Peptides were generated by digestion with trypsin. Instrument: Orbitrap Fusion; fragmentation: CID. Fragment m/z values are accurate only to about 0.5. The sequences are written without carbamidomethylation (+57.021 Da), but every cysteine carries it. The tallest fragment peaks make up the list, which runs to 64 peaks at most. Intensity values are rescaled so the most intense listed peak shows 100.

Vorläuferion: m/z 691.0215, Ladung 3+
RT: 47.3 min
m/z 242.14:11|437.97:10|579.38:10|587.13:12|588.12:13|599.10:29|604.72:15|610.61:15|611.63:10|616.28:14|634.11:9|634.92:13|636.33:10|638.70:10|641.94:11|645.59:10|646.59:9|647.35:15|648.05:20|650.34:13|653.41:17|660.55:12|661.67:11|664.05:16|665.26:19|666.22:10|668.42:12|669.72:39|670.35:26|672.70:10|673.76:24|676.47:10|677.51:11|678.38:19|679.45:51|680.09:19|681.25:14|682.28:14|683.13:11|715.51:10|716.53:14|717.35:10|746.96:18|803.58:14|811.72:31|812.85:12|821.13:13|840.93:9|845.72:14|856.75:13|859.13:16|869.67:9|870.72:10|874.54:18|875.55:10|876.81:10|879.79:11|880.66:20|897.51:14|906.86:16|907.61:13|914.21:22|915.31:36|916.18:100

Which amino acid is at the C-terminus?
K (lysine).

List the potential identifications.
LQAHTDRLFDSAHIMGMK (near certain, 99%)

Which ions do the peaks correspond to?
mz,ion
242.14,b2
579.38,y5
669.72,b12-H2O 2+ or b12-NH3 2+
678.38,b12 2+
716.53,y6
746.96,b13 2+
803.58,b14 2+
811.72,y14 2+
874.54,y8
875.55,y8 M+1
897.51,b16 2+
915.31,y16 2+

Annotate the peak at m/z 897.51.
For m/z 897.51, the assignment is b16 2+: the first 16 residues (LQAHTDRLFDSAHIMG), charge 2+.

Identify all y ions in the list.
y5, y6, y8, y14 and y16.

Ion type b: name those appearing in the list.
b2, b12, b13, b14 and b16.

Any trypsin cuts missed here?
1 missed: after R7.